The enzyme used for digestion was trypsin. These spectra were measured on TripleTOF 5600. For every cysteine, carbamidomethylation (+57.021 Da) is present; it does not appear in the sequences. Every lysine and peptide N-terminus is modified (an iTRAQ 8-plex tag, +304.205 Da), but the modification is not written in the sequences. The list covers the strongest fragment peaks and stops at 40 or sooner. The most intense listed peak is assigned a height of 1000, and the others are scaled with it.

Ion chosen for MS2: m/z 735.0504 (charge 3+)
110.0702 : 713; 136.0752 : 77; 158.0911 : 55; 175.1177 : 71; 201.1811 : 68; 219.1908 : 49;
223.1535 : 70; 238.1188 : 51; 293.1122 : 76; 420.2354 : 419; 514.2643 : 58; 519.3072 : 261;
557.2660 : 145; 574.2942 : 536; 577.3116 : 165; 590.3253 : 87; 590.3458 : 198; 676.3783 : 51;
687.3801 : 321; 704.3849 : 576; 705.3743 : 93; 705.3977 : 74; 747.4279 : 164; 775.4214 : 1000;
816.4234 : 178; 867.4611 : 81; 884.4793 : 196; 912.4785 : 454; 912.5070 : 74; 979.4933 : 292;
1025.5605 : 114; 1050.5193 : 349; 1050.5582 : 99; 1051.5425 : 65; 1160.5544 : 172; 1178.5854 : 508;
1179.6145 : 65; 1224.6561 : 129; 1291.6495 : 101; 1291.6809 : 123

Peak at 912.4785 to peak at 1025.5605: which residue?
Gap: 113.0820 | Match: leucine or isoleucine (L/I) | Residue mass: 113.0841

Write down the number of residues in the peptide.
18 residues long.

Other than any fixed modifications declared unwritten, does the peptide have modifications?
Nope.

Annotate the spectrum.
H immonium (110.07); Y immonium (136.08); y1-NH3 (158.09); y1 (175.12); internal YE (293.11); b1 (420.24); b2 (519.31); y6-NH3 (557.27); y6 (574.29); b8²⁺ (577.31); b3 (590.35); y7 (687.38); b4 (704.38); a5 (747.43); b5 (775.42); y8 (816.42); a6 (884.48); b6 (912.48); y9 (979.49); b7 (1025.56); y10 (1050.52); y11-H2O (1160.55); y11 (1178.59); b9 (1224.66); y12 (1291.65)

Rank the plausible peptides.
DVANAHIQAYEIPSASGR [confident, 99%]

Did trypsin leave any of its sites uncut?
No.

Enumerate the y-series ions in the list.
y1, y6, y7, y8, y9, y10, y11 and y12.

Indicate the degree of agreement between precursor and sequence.
theoretical_mz=735.0518; error=-1.9 ppm.

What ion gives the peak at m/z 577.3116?
The ion at m/z 577.3116 is b8²⁺, corresponding to the first 8 residues (DVANAHIQ), charge 2+.